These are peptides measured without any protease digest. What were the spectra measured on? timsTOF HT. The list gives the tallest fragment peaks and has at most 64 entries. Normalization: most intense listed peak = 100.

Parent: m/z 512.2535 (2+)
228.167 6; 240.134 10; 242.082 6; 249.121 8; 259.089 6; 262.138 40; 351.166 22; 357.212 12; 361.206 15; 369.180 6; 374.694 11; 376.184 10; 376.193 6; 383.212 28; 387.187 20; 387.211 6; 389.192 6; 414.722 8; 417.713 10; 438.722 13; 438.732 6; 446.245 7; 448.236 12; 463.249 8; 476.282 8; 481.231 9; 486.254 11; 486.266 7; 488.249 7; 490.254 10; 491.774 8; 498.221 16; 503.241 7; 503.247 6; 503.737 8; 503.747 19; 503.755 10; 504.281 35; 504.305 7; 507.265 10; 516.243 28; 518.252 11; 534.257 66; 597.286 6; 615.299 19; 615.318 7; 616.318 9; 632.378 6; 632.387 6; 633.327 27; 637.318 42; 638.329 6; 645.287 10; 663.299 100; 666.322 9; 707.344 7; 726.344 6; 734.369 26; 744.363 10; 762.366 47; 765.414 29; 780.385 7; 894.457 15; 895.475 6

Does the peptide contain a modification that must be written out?
Yes, the following: acetylation on the N-terminus.

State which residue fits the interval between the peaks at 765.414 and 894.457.
Measured gap 129.043 versus residue mass 129.043: a match to glutamate (E).

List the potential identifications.
[Acetyl]-SEKFEVKD [0.99]

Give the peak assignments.
259.09,b(2)+
262.14,y(2)+
357.21,internal EVK
361.21,y(3)+
369.18,b(3)-H2O+
374.69,y(6)-NH3++
376.18,internal FEV
383.21,y(6)++
387.19,b(3)+
438.73,y(7)-H2O++
490.25,y(4)+
503.25,parent-H2O++
503.74,parent-NH3++
504.28,internal KFEV
516.24,b(4)-H2O+
534.26,b(4)+
637.32,y(5)+
645.29,b(5)-H2O+
663.30,b(5)+
734.37,a(6)+
744.36,b(6)-H2O+
762.37,b(6)+
765.41,y(6)+
894.46,y(7)+

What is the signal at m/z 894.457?
m/z 894.457 is assigned as y(7)+, that is, the last 7 residues (EKFEVKD), charge 1+.

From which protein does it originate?
Galectin-2 (Lgals2, Q9CQW5), residues 2 to 9.

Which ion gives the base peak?
The ion b(5)+ gives the peak at m/z 663.299; it corresponds to the first 5 residues (SEKFE), charge 1+.